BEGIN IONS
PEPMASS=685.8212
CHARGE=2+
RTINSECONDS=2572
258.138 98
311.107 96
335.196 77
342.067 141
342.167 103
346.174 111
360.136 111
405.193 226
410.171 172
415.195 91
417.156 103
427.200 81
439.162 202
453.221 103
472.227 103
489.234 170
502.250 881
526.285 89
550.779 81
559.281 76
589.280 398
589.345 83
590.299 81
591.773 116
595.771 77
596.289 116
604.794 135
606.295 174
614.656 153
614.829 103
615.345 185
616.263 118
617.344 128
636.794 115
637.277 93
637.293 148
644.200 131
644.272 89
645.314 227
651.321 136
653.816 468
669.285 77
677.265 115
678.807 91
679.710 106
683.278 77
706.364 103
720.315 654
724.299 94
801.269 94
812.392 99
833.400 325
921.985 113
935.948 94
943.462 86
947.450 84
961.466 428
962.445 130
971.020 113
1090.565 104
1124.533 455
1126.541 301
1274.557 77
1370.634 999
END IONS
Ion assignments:
| m/z | ion |
|---|---|
| 405.193 | y3 |
| 502.250 | y4 |
| 589.280 | y5 |
| 720.315 | y6 |
| 833.400 | y7 |
| 961.466 | y8 |
| 1124.533 | y9 |
| 410.171 | b3 |
| 651.321 | b5 |
| 943.462 | y8-H2O |
| 472.227 | y8-H2O^2+ |
| 346.174 | b3-CH4SO |
| 653.816 | prec-CH4SO^2+ |
| 1370.634 | prec |
| 439.162 | int(M[Oxidation]YQ) |
Peptide matches:
1. VM[Oxidation]YQLMSPEEK [0.99]
Elemental formula: C59H95N13O20S2; Precursor mass error: +1.5 ppm; Intensity explained: 50%

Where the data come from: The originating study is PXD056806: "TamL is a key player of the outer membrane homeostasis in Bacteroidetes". The sample is from Flavobacterium johnsoniae. Experimental condition: medium: CYE medium. Protein cleavage by trypsin. The mass spectrometer was timsTOF Pro.